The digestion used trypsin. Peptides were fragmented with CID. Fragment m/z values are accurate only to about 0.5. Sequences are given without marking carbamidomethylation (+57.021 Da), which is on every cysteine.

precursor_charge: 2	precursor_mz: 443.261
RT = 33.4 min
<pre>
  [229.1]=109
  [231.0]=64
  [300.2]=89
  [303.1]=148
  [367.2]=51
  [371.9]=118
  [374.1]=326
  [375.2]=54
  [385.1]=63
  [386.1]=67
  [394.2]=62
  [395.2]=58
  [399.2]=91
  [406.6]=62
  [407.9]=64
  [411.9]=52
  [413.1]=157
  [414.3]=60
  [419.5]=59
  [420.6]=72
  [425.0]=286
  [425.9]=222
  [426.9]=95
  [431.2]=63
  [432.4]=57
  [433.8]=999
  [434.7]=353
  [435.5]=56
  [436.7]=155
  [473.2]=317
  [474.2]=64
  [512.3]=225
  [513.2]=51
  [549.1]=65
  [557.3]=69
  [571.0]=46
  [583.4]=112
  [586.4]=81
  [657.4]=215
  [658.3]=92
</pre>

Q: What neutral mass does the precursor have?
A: The calculation (m/z − 1.00728) × 2 returns 884.507 Da.

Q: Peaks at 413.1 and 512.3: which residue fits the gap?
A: The observed gap, 99.2, agrees with the residue mass of valine (V), 99.1.

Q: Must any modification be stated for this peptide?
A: No modifications to list.

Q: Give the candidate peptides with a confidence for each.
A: LDALVAGAR [firm, 99%]

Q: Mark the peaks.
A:
433.8: parent-H2O++
374.1: y4
473.2: y5
512.3: b5
657.4: y7
413.1: b4
303.1: y3
583.4: b6
229.1: b2
658.3: y7 13C
300.2: b3
586.4: y6
474.2: y5 13C
375.2: y4 13C
513.2: b5 13C

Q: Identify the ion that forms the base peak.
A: The ion observed at m/z 433.8 is parent-H2O++. It represents the whole peptide after loss of water.

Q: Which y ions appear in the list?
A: y3, y4, y5, y6 and y7.